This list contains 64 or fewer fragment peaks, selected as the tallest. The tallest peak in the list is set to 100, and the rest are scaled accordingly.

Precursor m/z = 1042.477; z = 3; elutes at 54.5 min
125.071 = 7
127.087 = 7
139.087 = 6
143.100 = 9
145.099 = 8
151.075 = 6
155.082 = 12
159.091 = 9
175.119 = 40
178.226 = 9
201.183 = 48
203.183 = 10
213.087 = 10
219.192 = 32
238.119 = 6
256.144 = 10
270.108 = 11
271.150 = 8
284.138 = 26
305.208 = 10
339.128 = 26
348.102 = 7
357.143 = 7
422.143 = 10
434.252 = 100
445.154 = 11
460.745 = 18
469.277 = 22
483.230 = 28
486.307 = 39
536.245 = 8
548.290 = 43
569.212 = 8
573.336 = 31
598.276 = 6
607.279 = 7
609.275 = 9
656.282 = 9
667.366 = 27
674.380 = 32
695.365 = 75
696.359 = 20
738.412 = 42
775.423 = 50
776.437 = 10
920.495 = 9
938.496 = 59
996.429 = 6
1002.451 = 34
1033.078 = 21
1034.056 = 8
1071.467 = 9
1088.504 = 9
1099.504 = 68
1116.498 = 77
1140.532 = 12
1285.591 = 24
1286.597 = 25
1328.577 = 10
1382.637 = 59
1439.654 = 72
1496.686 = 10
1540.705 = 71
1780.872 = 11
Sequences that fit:
  [+304.2054]-ENFC[+47.9847]RNPDGSITGPWC[+58.0055]YTTSPTLR (40%)
  something unlisted (60%)
Observed mass: 3124.409 Da
Ion assignments:
175.12,y1
486.31,y4
573.34,y5
674.38,y6
775.42,y7
938.50,y8
1099.50,y9
1285.59,y10
1382.64,y11
1439.65,y12
1540.71,y13
1140.53,y20++
434.25,b1
548.29,b2
695.37,b3
1002.45,b5
1116.50,b6
607.28,b7++
1328.58,b8
469.28,y4-NH3
920.50,y8-H2O
460.75,y8-H2O++
598.28,b7-H2O++
656.28,b8-NH3++
667.37,a3
1088.50,a6
127.09,int GP-CO
155.08,int GP
213.09,int PD
256.14,int PW-CO
270.11,int PDG
271.15,int RN
284.14,int PW
348.10,int WC[+58.0055]
422.14,int C[+47.9847]RN
445.15,int PWC[+58.0055]
483.23,int RNPD
569.21,int NFC[+47.9847]R
159.09,immonium W
1286.60,y10 13C

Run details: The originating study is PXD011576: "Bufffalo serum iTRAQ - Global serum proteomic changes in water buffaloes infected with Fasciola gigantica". Species: Bos taurus. The sample: material: serum; extract: abundant protein depletion (ProteoMiner), tryptic peptides. Protein cleavage by trypsin. Peptides were fragmented with HCD and the spectra were recorded on LTQ Orbitrap.